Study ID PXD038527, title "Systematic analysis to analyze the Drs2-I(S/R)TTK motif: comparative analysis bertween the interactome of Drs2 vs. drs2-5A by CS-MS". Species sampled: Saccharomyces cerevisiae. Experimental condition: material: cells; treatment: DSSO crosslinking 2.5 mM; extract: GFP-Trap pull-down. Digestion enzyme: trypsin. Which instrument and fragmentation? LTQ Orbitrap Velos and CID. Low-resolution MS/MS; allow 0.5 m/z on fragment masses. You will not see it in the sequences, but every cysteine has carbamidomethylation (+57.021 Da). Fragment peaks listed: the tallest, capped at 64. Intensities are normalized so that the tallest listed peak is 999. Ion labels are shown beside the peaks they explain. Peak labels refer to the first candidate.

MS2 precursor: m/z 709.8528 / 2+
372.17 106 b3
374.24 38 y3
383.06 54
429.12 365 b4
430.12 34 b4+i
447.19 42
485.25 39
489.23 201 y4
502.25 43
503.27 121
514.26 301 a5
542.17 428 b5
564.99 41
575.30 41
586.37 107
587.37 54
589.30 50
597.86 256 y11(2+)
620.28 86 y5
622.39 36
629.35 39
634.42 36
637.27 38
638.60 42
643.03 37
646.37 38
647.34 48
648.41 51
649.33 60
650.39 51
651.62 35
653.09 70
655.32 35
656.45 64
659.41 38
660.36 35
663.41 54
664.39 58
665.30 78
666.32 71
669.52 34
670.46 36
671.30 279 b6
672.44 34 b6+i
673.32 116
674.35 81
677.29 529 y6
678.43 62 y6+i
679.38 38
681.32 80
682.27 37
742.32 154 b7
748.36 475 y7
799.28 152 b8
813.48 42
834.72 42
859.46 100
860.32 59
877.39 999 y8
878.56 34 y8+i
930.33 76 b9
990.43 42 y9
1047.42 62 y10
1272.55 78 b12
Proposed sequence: [Gln->pyro-Glu]-QLFGIEAGMDNLK
Confidence: confident, 99%
Alternatives: none found
Calculated mass: 1417.6912 Da
Bond coverage: 10 of 12
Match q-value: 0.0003
Taxon: Saccharomyces cerevisiae
Precursor neutral mass: 1417.691 Da